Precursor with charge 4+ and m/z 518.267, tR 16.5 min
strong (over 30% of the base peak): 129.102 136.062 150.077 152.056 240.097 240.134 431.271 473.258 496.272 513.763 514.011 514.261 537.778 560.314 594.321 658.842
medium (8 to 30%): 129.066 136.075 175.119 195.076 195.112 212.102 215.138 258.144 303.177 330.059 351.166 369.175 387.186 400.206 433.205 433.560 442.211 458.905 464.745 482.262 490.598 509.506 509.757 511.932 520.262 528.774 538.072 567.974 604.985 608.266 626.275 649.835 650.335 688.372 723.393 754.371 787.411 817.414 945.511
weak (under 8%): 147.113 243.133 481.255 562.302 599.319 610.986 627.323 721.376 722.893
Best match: (pyro)-QQEKEKELEKEQEKQR, very high, 99%
Molecular formula: C86H144N26O33; Intensity explained: 58%; Backbone bonds with an ion: 14 of 15; Protein's organism: Homo sapiens; Precursor neutral mass: 2069.039 Da; Order not shown by the fragments: Q1-Q2
Peak assignments:
| m/z | ion |
|---|---|
| 175.119 | y1 |
| 303.177 | y2 |
| 431.271 | y3 |
| 560.314 | y4 |
| 688.372 | y5 |
| 817.414 | y6 |
| 945.511 | y7 |
| 473.258 | y7^2 |
| 537.778 | y8^2 |
| 594.321 | y9^2 |
| 658.842 | y10^2 |
| 722.893 | y11^2 |
| 482.262 | y11^3 |
| 787.411 | y12^2 |
| 567.974 | y13^3 |
| 610.986 | y14^3 |
| 240.097 | b2 |
| 626.275 | b5 |
| 754.371 | b6 |
| 442.211 | b7^2 |
| 627.323 | b10^2 |
| 400.206 | y6-18^2 |
| 464.745 | y7-17^2 |
| 528.774 | y8-18^2 |
| 649.835 | y10-18^2 |
| 650.335 | y10-17^2 |
| 608.266 | b5-18 |
| 369.175 | b6-17^2 |
| 433.205 | b7-18^2 |
| 212.102 | a2 |
| 513.763 | precursor-18^4 |
| 514.011 | precursor-17^4 |
| 215.138 | internal-EL-28 |
| 240.134 | internal-EK-18 |
| 243.133 | internal-EL |
| 258.144 | internal-EK |
| 387.186 | internal-EKE |
| 514.261 | internal-QEKQ |
| 723.393 | y11^2 isotope |

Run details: The sample material stems from Homo sapiens. Sample conditions: clinical group: histologically normal; time: fetal; material: testis; extract: basic reversed-phase peptide fractionation; method: basic reversed-phase fractionation, LTQ Orbitrap Elite; fraction: 19. Digestion: trypsin. The fragments were produced by HCD.